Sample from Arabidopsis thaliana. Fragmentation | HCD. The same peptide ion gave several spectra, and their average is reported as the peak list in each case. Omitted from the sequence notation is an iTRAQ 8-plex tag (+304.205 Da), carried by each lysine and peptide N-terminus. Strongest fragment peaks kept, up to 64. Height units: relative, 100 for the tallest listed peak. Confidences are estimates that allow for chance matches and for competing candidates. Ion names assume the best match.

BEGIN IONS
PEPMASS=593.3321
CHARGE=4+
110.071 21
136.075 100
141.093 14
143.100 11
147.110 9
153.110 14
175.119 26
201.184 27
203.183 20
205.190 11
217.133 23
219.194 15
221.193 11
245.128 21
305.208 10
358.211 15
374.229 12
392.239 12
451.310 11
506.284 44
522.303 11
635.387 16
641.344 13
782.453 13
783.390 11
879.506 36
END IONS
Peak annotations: 175.12 (y1 +R); 522.30 (y4 +YLA); 635.39 (y5 +L); 782.45 (y6 +F); 879.51 (y7 +P); 392.24 (b1 +S); 506.28 (b2 +N); 783.39 (b4 +YN); 217.13 (internal PF-CO); 245.13 (internal PF); 358.21 (internal PFL); 136.08 (imm Y); 305.21 (cleaved tag)
Best candidate: SNYNFEKPFLYLAR (high)
Elemental formula: C98[13C]14H168N26[15N]2O28 | Calculated monoisotopic mass: 2369.2993 Da | Share of listed intensity explained: 64% | Bonds covered: 8 of 13